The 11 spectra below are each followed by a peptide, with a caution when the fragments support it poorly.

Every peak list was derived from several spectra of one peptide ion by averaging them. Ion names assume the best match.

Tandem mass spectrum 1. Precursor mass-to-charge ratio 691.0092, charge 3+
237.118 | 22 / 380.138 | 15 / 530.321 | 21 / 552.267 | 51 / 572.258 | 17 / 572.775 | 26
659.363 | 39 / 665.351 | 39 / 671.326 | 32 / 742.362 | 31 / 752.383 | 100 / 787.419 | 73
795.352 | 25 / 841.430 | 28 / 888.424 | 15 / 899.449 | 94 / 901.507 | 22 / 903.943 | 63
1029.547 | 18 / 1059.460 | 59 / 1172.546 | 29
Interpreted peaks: 552.267 y4; 665.351 y5; 752.383 y6; 899.449 y7; 903.943 y15^2; 380.138 b3; 1059.460 b9; 1172.546 b10; 237.118 a2
Top candidate: TYDLIHSNDIFSLYQNK 90%
Mods: none | Order taken from the database: T1-Y2, L4-D9, Y14-K17

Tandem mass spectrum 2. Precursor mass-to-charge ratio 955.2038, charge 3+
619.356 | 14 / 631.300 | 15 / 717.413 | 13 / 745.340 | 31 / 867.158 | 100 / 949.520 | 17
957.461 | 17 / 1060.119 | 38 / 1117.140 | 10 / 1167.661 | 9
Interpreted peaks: 717.413 y7; 619.356 y12^2; 1060.119 y21^2; 1117.140 y22^2; 1167.661 y23^2; 867.158 y26^3; 631.300 b6; 745.340 b7; 949.520 parent-NH3^3
Top candidate: YTPPATNPPVVPPVPVPPKPTADTILGK 60%

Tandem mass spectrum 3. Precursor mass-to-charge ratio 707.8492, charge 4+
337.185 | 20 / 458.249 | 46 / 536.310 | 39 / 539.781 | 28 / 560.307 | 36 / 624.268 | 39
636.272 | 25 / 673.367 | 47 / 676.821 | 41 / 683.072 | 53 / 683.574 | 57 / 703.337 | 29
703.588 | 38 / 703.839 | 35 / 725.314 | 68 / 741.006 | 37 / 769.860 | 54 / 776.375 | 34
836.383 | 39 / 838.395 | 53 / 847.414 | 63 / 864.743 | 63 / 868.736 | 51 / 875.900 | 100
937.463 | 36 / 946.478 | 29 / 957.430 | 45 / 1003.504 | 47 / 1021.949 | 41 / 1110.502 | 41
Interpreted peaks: 776.375 y7; 847.414 y8; 946.478 y9; 1003.504 y10; 676.821 y13^2; 769.860 y14^2; 875.900 y16^2; 957.430 y17^2; 1021.949 y18^2; 864.743 y23^3; 683.072 y24^4; 536.310 b5; 673.367 b6; 337.185 b6^2; 458.249 b8^2; 539.781 b9^2; 703.337 parent-H2O^4; 703.588 parent-NH3^4; 703.839 parent-NH3^4 M+1
Top candidate: VHSVLHIEYPDWPDHGVATNTDAVR 99%
Mods: none | Order taken from the database: S3-L5, P10-D11, P13-H15, T19-R25

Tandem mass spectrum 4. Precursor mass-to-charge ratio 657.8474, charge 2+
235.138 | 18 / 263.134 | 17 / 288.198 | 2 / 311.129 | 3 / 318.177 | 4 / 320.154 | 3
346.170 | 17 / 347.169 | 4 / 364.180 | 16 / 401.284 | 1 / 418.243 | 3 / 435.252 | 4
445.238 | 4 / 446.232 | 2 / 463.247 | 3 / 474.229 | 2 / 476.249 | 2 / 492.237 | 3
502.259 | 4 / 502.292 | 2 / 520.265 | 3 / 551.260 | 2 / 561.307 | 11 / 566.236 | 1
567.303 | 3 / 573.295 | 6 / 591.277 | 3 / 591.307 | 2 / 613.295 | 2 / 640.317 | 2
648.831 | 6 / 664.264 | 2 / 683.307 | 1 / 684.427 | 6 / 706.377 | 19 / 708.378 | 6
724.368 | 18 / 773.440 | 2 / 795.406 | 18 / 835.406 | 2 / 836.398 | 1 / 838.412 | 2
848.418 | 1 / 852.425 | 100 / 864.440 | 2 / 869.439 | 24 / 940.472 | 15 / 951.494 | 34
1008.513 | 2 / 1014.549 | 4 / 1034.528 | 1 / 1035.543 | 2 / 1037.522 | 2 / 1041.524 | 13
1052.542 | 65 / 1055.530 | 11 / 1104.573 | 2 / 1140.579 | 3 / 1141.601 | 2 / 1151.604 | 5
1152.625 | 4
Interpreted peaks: 288.198 y2; 401.284 y3; 561.307 y4; 724.368 y5; 795.406 y6; 852.425 y7; 951.494 y8; 476.249 y8^2; 1052.542 y9; 1151.604 y10; 263.134 b2; 364.180 b3; 463.247 b4; 520.265 b5; 591.307 b6; 835.406 y7-NH3; 1034.528 y9-H2O; 567.303 y10-H2O^2; 346.170 b3-H2O; 445.238 b4-H2O; 502.259 b5-H2O; 573.295 b6-H2O; 235.138 a2; 435.252 a4; 648.831 parent-H2O^2; 347.169 b3-H2O M+1; 836.398 y7-NH3 M+1; 1152.625 y10 M+1
Top candidate: YVTVGAYC[+57.0215]LLR 99%
Mods: carbamidomethylation on C8 | Order taken from the database: L10-R11

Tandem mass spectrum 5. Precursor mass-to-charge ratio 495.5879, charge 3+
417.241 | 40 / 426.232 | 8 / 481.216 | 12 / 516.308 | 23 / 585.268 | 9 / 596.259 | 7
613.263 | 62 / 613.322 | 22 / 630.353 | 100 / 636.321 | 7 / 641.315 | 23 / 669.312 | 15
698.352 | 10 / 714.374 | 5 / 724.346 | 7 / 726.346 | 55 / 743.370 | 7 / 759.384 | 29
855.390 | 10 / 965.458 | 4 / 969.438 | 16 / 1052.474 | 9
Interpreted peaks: 417.241 y3; 516.308 y4; 630.353 y5; 759.384 y6; 613.263 b5; 726.346 b6; 855.390 b7; 969.438 b8; 613.322 y5-NH3; 481.216 b4-H2O; 585.268 a5; 698.352 a6; 426.232 PTNL internal; 669.312 PTNLEN internal
Top candidate: YHPTNLENVIER 90%
Mods: none | Order taken from the database: Y1-N5, I10-R12

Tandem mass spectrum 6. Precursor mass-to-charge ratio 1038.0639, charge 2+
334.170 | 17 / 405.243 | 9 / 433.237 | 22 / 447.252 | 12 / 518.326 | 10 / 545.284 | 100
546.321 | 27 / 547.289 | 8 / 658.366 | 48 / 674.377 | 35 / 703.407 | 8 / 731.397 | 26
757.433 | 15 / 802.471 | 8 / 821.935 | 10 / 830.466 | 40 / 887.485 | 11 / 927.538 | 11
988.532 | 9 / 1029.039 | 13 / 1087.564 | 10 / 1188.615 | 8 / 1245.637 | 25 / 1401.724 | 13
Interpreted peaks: 545.284 y5; 658.366 y6; 757.433 y7; 927.538 y9; 1087.564 y10; 1188.615 y11; 1245.637 y12; 1401.724 y14; 821.935 y16^2; 334.170 b3; 433.237 b4; 546.321 b5; 674.377 b6; 731.397 b7; 830.466 b8; 887.485 b9; 988.532 b10; 405.243 a4; 518.326 a5; 703.407 a7; 802.471 a8; 1029.039 parent-H2O^2; 447.252 AYVL internal
Top candidate: VAYVLQGVGTC[+57.0215]GLVLPEATK 99%
Mods: carbamidomethylation on C11 | Order taken from the database: V1-Y3, G12-L13, P16-K20

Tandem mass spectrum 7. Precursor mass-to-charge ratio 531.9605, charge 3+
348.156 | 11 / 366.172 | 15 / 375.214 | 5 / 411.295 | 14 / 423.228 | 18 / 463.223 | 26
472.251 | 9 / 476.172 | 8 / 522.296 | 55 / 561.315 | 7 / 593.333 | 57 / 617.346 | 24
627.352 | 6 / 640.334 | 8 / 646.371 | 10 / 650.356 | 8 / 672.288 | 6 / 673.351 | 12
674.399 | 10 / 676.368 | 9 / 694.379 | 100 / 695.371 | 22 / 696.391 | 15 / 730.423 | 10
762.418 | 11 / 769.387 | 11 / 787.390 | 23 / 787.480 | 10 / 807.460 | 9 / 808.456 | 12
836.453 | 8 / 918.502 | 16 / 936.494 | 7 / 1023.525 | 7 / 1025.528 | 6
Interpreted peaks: 423.228 y3; 522.296 y4; 593.333 y5; 694.379 y6; 807.460 y7; 936.494 y8; 1023.525 y9; 411.295 b4; 787.390 b7; 676.368 y6-H2O; 918.502 y8-H2O; 640.334 b6-H2O; 769.387 b7-H2O; 472.251 LVVC[+57.0215] internal; 476.172 VC[+57.0215]SE internal; 695.371 y6 M+1
Top candidate: VLVVC[+57.0215]SEITAVTFR 99%
Mods: carbamidomethylation on C5 | Species: Zea mays | Order taken from the database: V1-V4, T12-R14

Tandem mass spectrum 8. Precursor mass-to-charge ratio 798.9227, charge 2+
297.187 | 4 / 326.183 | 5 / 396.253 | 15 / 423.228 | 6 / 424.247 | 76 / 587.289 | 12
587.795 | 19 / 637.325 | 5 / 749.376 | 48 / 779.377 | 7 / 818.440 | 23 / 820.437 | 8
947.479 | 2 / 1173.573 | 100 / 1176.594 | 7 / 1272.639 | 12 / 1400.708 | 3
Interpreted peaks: 423.228 y3; 818.440 y7; 947.479 y8; 1173.573 y10; 587.289 y10^2; 1272.639 y11; 1400.708 y12; 749.376 y13^2; 424.247 b4; 779.377 b7; 297.187 a3; 396.253 a4
Top candidate: VPQVPEEPNAITFR 99%
Mods: none | Order taken from the database: P5-E6, P8-I11, T12-R14

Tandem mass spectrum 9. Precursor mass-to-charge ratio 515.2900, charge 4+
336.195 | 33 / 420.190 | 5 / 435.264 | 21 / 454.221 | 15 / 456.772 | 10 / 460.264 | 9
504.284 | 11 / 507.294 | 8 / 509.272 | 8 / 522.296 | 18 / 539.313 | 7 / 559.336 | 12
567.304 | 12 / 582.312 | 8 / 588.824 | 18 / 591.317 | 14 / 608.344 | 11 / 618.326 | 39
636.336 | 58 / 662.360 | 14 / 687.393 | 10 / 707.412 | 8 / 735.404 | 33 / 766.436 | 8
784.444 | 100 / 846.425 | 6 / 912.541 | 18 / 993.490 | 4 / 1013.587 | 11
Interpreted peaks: 460.264 y4; 559.336 y5; 687.393 y6; 784.444 y7; 912.541 y8; 456.772 y8^2; 1013.587 y9; 507.294 y9^2; 588.824 y10^2; 662.360 y11^2; 336.195 b3; 435.264 b4; 522.296 b5; 636.336 b6; 735.404 b7; 766.436 y7-H2O; 504.284 b5-H2O; 618.326 b6-H2O; 608.344 a6; 707.412 a7; 454.221 PQVE internal; 567.304 PQVEL internal
Top candidate: VVHVSNVFYTKPQVELAK 99%
Mods: none | Order taken from the database: V1-H3, E15-K18

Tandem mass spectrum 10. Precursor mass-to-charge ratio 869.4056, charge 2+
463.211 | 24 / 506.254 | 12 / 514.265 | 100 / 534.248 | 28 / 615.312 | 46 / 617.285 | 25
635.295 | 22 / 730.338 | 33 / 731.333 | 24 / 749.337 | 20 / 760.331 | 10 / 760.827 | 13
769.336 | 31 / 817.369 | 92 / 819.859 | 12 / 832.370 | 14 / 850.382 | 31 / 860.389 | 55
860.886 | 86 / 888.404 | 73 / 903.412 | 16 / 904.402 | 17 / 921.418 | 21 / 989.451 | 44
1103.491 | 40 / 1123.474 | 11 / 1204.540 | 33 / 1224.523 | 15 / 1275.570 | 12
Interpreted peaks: 514.265 y5; 615.312 y6; 730.338 y7; 817.369 y8; 888.404 y9; 989.451 y10; 1103.491 y11; 1204.540 y12; 1275.570 y13; 769.336 y15^2; 819.859 y16^2; 463.211 b4; 534.248 b5; 635.295 b6; 749.337 b7; 850.382 b8; 921.418 b9; 1123.474 b11; 1224.523 b12; 760.331 y15-H2O^2; 760.827 y15-NH3^2; 617.285 b6-H2O; 731.333 b7-H2O; 832.370 b8-H2O; 903.412 b9-H2O; 506.254 a5; 860.389 parent-H2O^2; 860.886 parent-NH3^2; 904.402 b9-H2O M+1
Top candidate: VTFDATNTASDTPGGQR 99%
Mods: none | Order taken from the database: F3-D4, P13-R17

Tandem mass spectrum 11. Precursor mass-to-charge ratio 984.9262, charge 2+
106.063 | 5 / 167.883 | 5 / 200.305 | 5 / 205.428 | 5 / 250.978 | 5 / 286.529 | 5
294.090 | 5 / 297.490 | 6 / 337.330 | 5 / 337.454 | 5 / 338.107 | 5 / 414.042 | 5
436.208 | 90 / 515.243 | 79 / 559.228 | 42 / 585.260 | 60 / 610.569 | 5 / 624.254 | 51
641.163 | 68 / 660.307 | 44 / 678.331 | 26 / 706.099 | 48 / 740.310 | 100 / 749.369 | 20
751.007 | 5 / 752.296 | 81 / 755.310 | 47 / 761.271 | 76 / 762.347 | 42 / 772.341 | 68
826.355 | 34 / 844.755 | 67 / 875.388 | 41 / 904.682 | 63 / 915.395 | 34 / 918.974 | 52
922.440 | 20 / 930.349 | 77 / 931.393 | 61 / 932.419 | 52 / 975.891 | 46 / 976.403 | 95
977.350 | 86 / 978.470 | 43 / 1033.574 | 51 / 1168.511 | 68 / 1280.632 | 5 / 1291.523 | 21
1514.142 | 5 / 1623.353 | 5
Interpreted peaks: 436.208 y4; 678.331 y6; 749.369 y7; 515.243 b6; 976.403 parent-NH3^2
Top candidate: VSGDGVGSEMDGEAELSSSR 60%

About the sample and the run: The sample was sourced from Zea mays. Dissociation method: CID.